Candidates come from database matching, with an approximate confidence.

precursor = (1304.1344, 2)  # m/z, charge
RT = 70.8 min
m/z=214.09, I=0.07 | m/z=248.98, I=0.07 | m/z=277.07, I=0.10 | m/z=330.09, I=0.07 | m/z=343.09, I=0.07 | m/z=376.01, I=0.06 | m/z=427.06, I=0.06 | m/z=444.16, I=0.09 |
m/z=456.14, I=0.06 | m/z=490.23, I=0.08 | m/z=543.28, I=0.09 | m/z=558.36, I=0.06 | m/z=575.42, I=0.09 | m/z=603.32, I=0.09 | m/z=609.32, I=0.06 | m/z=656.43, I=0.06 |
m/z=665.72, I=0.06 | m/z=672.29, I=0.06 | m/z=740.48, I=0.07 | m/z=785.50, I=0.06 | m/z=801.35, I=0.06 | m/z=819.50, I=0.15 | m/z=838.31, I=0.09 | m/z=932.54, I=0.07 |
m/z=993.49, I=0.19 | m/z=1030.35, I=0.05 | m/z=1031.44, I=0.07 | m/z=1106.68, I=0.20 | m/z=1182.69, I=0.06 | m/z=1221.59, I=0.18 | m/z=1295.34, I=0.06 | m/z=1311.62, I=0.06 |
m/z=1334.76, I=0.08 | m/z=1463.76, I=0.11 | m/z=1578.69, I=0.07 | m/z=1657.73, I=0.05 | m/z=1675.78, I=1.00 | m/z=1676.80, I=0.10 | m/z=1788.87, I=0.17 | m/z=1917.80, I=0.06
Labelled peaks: 543.28 = y4; 656.43 = y5; 993.49 = y8; 1106.68 = y9; 1221.59 = y10; 1334.76 = y11; 1463.76 = y12; 1578.69 = y13; 1675.78 = y14; 838.31 = y14²⁺; 1917.80 = y16; 277.07 = b2; 490.23 = b4; 603.32 = b5; 932.54 = b8; 1657.73 = y14-H2O; 672.29 = b6-H2O; 801.35 = b7-H2O; 248.98 = a2; 575.42 = a5; 819.50 = y6 or b7; 1788.87 = y15 or b16; 1295.34 = precursor-H2O²⁺; 1676.80 = y14 isotope
Ranked matches:
#1 FEVNISELPDEIDISSYIEQTR[+10.0083]: high
PTMs: a heavy SILAC label on R22 | Calculated monoisotopic mass: 2606.2627 Da | Mass error: -3.2 ppm | Intensity explained: 76% | Backbone bonds with an ion: 13 of 21 | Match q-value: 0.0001 | Protein's organism: Homo sapiens | Observed mass: 2606.254 Da | Order not shown by the fragments: F1-E2, V3-N4, E7-L8, S15-Y17, E19-R22

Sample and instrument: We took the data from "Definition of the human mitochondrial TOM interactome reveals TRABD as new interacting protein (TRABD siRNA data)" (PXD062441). The biological material was derived from Homo sapiens. Sample details: strain: HEK293 Flp-In T-REx; material: whole cell lysate; medium: SILAC DMEM high glucose with 10% dialyzed FBS; time: 72 h after siRNA transfection; silac mix: TRABD siRNA versus non-targeting siRNA. Peptides were generated by digestion with trypsin. The measurements used Orbitrap Ascend as the mass spectrometer and HCD for fragmentation. Low-resolution MS/MS; allow 0.5 m/z on fragment masses.